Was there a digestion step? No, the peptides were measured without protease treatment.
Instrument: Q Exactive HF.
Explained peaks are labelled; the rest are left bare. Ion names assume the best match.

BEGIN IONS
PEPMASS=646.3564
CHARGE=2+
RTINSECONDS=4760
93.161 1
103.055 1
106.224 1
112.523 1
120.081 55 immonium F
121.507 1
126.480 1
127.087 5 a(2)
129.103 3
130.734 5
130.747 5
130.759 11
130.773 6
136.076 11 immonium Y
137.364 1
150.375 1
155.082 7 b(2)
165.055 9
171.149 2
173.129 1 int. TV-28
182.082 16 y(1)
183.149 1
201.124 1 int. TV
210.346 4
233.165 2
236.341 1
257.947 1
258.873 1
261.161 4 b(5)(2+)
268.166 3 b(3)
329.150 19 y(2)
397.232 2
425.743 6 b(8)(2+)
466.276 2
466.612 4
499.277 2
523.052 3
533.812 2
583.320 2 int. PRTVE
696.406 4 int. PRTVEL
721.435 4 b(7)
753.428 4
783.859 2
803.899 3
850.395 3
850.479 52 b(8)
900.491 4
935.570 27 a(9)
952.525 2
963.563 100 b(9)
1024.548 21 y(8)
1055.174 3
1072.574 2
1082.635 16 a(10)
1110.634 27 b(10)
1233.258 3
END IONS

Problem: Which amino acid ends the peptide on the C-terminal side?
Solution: Tyrosine, i.e. Y.

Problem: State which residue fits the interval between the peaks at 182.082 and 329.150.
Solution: The residue matching the gap of 147.068 is phenylalanine (F), residue mass 147.068.

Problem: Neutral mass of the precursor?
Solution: 1290.698 Da, obtained as 2 × (m/z − 1.00728).

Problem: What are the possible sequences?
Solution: GPLPRTVELFY [almost certain]

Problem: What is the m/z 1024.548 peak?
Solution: m/z 1024.548 represents y(8), namely the last 8 residues (PRTVELFY), charge 1+.

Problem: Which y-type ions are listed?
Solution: y1, y2 and y8.

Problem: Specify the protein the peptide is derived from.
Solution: Glutathione S-transferase kappa 1 (GSTK1, Q9Y2Q3), residues 2 to 12.

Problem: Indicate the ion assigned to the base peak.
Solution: m/z 963.563 = b(9); the first 9 residues (GPLPRTVEL), charge 1+.